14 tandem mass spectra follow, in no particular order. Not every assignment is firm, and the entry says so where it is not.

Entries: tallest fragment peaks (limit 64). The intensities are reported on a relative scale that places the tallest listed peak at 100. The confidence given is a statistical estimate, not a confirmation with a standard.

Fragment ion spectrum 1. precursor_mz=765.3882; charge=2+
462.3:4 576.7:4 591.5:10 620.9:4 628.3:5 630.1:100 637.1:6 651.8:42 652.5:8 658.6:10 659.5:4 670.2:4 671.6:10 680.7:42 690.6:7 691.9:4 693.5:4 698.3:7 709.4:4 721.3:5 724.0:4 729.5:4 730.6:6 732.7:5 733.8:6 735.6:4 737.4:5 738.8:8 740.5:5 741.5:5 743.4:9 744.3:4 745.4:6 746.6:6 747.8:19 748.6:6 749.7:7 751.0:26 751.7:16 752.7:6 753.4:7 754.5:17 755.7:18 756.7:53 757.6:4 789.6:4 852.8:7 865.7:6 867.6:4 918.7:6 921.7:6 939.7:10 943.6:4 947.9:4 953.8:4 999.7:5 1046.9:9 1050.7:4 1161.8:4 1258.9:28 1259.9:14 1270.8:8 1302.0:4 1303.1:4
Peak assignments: 591.5 = y5, 690.6 = y6 +V, 789.6 = y7 +V, 918.7 = y8 +E, 1046.9 = y9 +Q, 1161.8 = y10 +D, 1258.9 = y11 +P, 630.1 = y11²⁺, 680.7 = y12²⁺ +T, 939.7 = b9, 1270.8 = b12 +ESN[+0.9840], 671.6 = y12-H2O²⁺, 921.7 = b9-H2O, 1050.7 = b10-H2O, 756.7 = prec-H2O²⁺, 1259.9 = y11 13C
Best candidate: GLTPDQEVVESN[+0.9840]LK - probable
Modifications: deamidation on N12
Monoisotopic mass: 1528.7621 Da

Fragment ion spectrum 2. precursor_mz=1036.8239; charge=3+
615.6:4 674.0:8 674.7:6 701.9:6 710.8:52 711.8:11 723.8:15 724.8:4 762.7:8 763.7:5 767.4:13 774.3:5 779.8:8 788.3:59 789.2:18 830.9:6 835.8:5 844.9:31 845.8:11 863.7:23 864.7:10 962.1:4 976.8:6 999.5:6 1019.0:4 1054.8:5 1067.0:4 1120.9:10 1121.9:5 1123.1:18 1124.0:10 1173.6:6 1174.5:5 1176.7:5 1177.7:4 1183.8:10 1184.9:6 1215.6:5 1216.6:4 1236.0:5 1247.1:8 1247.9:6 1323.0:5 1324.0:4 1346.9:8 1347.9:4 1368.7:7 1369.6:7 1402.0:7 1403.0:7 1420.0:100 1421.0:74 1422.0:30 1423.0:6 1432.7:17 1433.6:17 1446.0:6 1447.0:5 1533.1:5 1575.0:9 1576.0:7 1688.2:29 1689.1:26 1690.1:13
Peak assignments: 615.6 = y5, 762.7 = y6 +F, 863.7 = y7 +T, 976.8 = y8 +I, 1120.9 = y10 +SG, 1236.0 = y11 +D, 1323.0 = y12 +S, 1420.0 = y13 +P, 710.8 = y13²⁺, 1533.1 = y14 +I, 767.4 = y14²⁺, 674.7 = b11²⁺, 788.3 = b13²⁺ +VE, 844.9 = b14²⁺ +I, 1123.1 = b20²⁺, 1432.7 = b25²⁺, 1402.0 = y13-H2O, 763.7 = y6 13C, 864.7 = y7 13C, 1121.9 = y10 13C, 1324.0 = y12 13C, 1403.0 = y13-H2O 13C, 1421.0 = y13 13C
Best candidate: SGYFDN[+0.9840]KLEEYVEIPSDSGITFNEQPK selected as M+1 - probable
Modifications: deamidation on N6
Monoisotopic mass: 3106.4295 Da
Protein's organism: Selaginella moellendorffii

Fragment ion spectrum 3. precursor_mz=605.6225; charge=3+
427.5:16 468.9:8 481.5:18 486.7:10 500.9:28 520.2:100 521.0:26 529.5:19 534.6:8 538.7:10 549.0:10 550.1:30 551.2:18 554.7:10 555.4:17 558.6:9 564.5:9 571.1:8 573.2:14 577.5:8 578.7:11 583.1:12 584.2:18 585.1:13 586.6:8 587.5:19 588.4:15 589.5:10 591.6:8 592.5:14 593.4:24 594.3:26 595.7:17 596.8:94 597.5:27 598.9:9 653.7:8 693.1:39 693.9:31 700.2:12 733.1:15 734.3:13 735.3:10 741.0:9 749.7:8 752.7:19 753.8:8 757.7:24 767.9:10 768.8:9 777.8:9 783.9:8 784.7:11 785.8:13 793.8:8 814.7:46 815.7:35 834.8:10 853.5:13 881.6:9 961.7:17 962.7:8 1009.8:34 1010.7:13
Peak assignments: 757.7 = y7, 814.7 = y8 +G, 961.7 = y9 +F, 481.5 = y9²⁺, 853.5 = b7, 427.5 = b7²⁺, 500.9 = b8²⁺ +F, 529.5 = b9²⁺ +G, 834.8 = b15²⁺, 962.7 = y9 13C
Best candidate: YDKVM[+15.9949]EAFGGSGYFVK selected as M+1 - probable
Modifications: oxidation on M5
Monoisotopic mass: 1812.8393 Da

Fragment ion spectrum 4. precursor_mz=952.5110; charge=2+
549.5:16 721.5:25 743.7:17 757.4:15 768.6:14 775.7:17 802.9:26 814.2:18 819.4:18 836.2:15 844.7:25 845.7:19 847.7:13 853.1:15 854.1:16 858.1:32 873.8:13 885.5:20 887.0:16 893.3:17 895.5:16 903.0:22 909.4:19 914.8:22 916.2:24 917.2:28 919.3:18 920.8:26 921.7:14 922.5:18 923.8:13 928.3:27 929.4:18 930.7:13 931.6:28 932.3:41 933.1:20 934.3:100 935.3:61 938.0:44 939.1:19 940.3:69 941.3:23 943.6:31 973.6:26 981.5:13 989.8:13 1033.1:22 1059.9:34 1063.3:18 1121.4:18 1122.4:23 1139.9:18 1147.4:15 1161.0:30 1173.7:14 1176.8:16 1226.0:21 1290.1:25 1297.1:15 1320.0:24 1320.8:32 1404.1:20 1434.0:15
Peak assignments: -
Best candidate: unknown

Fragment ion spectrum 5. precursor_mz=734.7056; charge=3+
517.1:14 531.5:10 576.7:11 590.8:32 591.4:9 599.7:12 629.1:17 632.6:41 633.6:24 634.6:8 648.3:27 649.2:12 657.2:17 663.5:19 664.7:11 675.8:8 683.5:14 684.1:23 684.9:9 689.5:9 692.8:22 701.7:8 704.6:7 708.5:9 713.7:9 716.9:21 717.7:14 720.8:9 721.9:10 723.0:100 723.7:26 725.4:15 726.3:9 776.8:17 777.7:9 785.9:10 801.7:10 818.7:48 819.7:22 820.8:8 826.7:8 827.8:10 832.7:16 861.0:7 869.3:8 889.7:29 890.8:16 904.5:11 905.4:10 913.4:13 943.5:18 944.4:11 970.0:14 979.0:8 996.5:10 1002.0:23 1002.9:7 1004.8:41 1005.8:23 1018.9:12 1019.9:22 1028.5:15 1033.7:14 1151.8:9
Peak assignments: 531.5 = y5, 632.6 = y6 +T, 818.7 = y7 +W, 889.7 = y8 +A, 1004.8 = y9 +D, 1151.8 = y10 +F, 576.7 = y10²⁺, 801.7 = y7-NH3, 819.7 = y7 13C, 890.8 = y8 13C, 1005.8 = y9 13C
Best candidate: QAAQLHAESN[+0.9840]FDAWTTALVK - likely or QAAQ[+0.9840]LHAESNFDAWTTALVK - unlikely or QAAQLHAESNFDAWTTALVK selected as M+1 - unlikely
A deamidated peptide is hard to tell from a heavier isotope of the unmodified one.

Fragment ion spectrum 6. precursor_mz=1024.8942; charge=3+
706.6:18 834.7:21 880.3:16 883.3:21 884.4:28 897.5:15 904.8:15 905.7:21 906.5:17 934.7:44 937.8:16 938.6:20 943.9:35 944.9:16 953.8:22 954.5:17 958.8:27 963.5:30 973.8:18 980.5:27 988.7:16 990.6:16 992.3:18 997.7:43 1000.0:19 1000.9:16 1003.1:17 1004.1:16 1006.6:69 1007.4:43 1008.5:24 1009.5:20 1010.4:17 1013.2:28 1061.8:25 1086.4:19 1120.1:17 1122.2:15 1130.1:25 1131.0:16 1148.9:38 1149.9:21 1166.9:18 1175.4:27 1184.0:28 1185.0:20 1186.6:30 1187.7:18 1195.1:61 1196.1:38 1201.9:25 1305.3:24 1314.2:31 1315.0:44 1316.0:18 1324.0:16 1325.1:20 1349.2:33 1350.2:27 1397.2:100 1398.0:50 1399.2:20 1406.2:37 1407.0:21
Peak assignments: 706.6 = y6, 834.7 = y7 +Q, 1061.8 = y9 +NL, 1148.9 = y10 +S, 1349.2 = y12 +SL, 1406.2 = y13 +G, 943.9 = b9, 944.9 = b9 13C, 1149.9 = y10 13C, 1407.0 = y13 13C
Best candidate: KLDLSSN[+0.9840]ALDGSIPAALGSLSNLQFLALDK - possible or KLDLSSNALDGSIPAALGSLSNLQFLALDK selected as M+1 - unlikely
A deamidated peptide is hard to tell from a heavier isotope of the unmodified one.

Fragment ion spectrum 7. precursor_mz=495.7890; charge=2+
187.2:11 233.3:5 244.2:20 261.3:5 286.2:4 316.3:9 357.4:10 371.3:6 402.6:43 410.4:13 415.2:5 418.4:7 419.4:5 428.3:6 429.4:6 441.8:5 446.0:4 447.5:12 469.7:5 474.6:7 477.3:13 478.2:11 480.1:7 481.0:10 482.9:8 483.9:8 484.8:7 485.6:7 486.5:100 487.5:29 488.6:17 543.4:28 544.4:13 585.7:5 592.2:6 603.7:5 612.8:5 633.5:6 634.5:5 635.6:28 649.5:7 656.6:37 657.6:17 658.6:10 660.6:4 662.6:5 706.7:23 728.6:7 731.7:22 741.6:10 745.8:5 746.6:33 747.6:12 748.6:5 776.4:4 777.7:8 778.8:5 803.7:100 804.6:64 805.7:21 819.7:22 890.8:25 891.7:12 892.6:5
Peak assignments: 244.2 = y2 +PK, 357.4 = y3 +I, 543.4 = y5 +DA, 656.6 = y6 +I, 803.7 = y7 +F, 402.6 = y7²⁺, 890.8 = y8 +S, 446.0 = y8²⁺, 187.2 = b2 +VS, 447.5 = b4 +FI, 633.5 = b6 +DA, 746.6 = b7 +I, 316.3 = b3-H2O, 429.4 = b4-H2O, 728.6 = b7-H2O, 486.5 = prec-H2O²⁺, 657.6 = y6 13C, 747.6 = b7 13C, 804.6 = y7 13C, 891.7 = y8 13C
Best candidate: VSFIDAIPK selected as M+1 - confident
Modifications: none
Monoisotopic mass: 988.5593 Da

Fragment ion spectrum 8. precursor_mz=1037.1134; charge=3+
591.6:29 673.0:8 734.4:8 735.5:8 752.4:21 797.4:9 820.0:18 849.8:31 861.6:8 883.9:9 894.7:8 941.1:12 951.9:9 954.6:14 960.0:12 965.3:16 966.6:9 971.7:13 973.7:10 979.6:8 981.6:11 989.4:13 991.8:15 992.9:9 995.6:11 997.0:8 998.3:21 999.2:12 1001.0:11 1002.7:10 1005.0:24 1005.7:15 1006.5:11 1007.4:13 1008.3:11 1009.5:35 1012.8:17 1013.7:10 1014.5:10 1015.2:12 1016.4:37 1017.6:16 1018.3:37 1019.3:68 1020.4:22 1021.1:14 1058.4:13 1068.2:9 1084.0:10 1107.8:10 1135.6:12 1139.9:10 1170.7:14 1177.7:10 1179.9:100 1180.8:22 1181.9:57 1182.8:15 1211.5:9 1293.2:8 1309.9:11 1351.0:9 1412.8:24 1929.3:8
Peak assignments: 1181.9 = y17, 591.6 = y17²⁺, 673.0 = y18²⁺ +Y, 849.8 = y23²⁺, 979.6 = y25²⁺ +PM[+31.9898], 1179.9 = y29²⁺, 752.4 = b8, 1412.8 = b14, 965.3 = b20²⁺, 734.4 = b8-H2O, 1135.6 = b12-NH3, 1182.8 = y17 13C
Best candidate: M[+15.9949]YQGAGGAPGDMPM[+31.9898]PGAGAYPGGGGGGGAGAGGAGPK - unlikely or M[+15.9949]YQGAGGAPGDM[+31.9898]PMPGAGAYPGGGGGGGAGAGGAGPK - unlikely
Localization is not certain.

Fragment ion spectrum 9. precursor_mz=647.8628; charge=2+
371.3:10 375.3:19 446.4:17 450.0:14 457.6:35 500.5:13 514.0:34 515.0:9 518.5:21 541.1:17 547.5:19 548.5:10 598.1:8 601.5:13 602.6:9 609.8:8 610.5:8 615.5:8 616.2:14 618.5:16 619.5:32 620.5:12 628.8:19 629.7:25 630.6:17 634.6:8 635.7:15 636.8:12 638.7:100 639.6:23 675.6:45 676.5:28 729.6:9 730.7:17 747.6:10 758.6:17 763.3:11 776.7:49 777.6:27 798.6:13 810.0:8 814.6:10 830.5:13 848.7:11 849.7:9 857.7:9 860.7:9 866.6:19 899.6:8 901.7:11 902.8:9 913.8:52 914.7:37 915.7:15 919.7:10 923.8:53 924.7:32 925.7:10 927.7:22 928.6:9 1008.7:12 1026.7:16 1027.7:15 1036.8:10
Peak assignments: 375.3 = y3 +SLR, 446.4 = y4 +A, 547.5 = y5 +T, 618.5 = y6 +A, 675.6 = y7 +G, 776.7 = y8 +T, 923.8 = y9 +F, 1036.8 = y10 +L, 371.3 = b4, 518.5 = b5 +F, 619.5 = b6 +T, 747.6 = b8 +GA, 919.7 = b10 +TA, 758.6 = y8-H2O, 500.5 = b5-H2O, 601.5 = b6-H2O or y6-NH3, 638.7 = prec-H2O²⁺, 620.5 = b6 13C, 777.6 = y8 13C, 924.7 = y9 13C
Best candidate: GSILFTGATASLR selected as M+1 - confident
Modifications: none
Monoisotopic mass: 1292.7089 Da
Protein's organism: Selaginella moellendorffii

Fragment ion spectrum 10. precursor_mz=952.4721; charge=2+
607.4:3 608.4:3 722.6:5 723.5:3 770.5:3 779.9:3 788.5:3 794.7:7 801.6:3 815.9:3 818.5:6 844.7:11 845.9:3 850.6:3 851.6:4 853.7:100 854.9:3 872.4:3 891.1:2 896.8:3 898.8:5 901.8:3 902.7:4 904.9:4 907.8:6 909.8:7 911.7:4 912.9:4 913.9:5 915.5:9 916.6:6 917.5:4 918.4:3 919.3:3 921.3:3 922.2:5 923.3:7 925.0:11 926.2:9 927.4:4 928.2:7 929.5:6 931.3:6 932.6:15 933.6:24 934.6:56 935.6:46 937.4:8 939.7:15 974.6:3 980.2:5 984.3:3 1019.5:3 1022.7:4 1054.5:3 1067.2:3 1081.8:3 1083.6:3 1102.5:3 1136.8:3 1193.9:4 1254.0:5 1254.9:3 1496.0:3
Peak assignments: -
Best candidate: no confident match

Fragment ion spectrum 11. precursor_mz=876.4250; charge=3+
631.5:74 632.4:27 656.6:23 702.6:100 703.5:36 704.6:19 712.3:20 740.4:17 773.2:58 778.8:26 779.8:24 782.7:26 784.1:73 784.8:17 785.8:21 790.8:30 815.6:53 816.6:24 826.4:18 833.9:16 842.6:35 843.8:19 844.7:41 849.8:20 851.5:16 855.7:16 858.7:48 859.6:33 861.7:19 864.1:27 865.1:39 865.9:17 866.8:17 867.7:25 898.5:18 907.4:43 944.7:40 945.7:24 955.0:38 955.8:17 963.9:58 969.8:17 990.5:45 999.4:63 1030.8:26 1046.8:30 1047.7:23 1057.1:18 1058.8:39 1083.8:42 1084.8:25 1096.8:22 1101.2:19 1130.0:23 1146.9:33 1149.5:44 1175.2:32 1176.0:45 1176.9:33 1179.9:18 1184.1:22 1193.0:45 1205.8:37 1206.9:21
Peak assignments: 631.5 = y6, 702.6 = y7 +A, 815.6 = y8 +L, 944.7 = y9 +E, 1058.8 = y10 +N, 1205.8 = y11 +F, 773.2 = y14²⁺ +PEL, 969.8 = b8, 1083.8 = b9 +N, 712.3 = b12²⁺ +PEL, 785.8 = b13²⁺ +F, 842.6 = b14²⁺ +N, 907.4 = b15²⁺ +E, 963.9 = b16²⁺ +L, 999.4 = b17²⁺ +A, 1149.5 = b20²⁺ +N[+0.9840]GQ, 1193.0 = b21²⁺ +S, 632.4 = y6 13C, 703.5 = y7 13C, 816.6 = y8 13C, 945.7 = y9 13C, 1084.8 = b9 13C, 1206.9 = y11 13C
Best candidate: FKAETYTQNPELFNELAN[+0.9840]GQSPK - likely or FKAETYTQNPELFNELANGQ[+0.9840]SPK - unlikely
Localization is not certain.
Protein's organism: Selaginella moellendorffii

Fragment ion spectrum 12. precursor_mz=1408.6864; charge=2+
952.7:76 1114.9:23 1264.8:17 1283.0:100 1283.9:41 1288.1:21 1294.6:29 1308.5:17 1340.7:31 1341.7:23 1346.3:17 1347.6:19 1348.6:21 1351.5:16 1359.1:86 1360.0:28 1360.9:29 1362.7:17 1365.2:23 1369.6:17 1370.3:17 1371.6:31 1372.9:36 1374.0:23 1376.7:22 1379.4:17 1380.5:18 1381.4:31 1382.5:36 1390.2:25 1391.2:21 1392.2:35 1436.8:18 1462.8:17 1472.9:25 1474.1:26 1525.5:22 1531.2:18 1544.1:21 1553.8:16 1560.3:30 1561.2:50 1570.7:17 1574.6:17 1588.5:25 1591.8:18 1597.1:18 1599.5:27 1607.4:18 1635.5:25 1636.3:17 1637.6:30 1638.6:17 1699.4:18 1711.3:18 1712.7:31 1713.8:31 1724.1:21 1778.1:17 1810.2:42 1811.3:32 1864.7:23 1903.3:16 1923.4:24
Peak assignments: 1114.9 = y11, 1359.1 = y13 +PF, 1472.9 = y14 +N, 1810.2 = y17 +SYS, 1923.4 = y18 +L, 1294.6 = y24²⁺, 1360.0 = y13 13C, 1474.1 = y14 13C, 1811.3 = y17 13C
Best candidate: DIITDSFTLSYSNPFGYGAGHINPTK selected as M+1 - possible

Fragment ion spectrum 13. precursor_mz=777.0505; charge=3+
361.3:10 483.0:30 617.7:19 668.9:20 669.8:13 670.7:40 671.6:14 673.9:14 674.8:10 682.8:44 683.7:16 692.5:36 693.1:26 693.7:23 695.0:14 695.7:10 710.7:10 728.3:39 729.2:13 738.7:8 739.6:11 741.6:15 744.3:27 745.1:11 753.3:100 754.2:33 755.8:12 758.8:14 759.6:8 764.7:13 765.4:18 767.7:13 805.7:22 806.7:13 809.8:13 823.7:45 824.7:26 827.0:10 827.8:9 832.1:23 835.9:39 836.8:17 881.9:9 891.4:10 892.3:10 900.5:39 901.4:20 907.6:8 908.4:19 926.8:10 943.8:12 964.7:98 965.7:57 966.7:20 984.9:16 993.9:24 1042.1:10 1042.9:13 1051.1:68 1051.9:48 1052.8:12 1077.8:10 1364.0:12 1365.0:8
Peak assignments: 361.3 = y2 +WR, 964.7 = y7, 753.3 = y12²⁺, 809.8 = y13²⁺ +L, 907.6 = y15²⁺ +PV, 823.7 = b8, 682.8 = b13²⁺, 926.8 = b17²⁺, 824.7 = b8 13C, 965.7 = y7 13C
Best candidate: EANKAPVLPTNDLPEDFDWR selected as M+2 - possible or EANKAPVLPTN[+0.9840]DLPEDFDWR selected as M+1 - unlikely
A deamidated peptide is hard to tell from a heavier isotope of the unmodified one.

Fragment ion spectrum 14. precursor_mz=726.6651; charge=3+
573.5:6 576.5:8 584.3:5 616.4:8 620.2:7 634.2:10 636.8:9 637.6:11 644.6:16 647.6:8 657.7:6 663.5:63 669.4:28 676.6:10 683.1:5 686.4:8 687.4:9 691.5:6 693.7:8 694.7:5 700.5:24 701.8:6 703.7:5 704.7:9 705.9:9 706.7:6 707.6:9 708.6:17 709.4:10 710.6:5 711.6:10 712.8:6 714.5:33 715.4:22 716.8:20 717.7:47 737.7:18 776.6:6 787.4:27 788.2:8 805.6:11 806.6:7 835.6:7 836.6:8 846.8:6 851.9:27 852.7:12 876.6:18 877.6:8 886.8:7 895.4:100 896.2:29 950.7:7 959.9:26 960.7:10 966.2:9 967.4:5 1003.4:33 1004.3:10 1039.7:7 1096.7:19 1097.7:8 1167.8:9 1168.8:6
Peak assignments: 637.6 = y11²⁺, 737.7 = y13²⁺ +TV, 895.4 = y16²⁺ +SEV, 959.9 = y17²⁺ +E, 1003.4 = y18²⁺ +S, 707.6 = y19³⁺ +D, 787.4 = b8-H2O or y14²⁺, 851.9 = y15²⁺ or b17-H2O²⁺
Best candidate: GDSESEVTVEDLGHHAGYFK selected as M+1 - possible

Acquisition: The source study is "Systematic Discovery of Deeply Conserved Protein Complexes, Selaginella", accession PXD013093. The sample was prepared from Selaginella moellendorffii. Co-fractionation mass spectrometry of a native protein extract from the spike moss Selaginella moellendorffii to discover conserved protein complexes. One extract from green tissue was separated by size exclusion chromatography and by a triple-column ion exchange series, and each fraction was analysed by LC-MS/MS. The proteins underwent trypsin digestion. Data acquired on Orbitrap Fusion Lumos. Fragment tolerance: 0.5 m/z.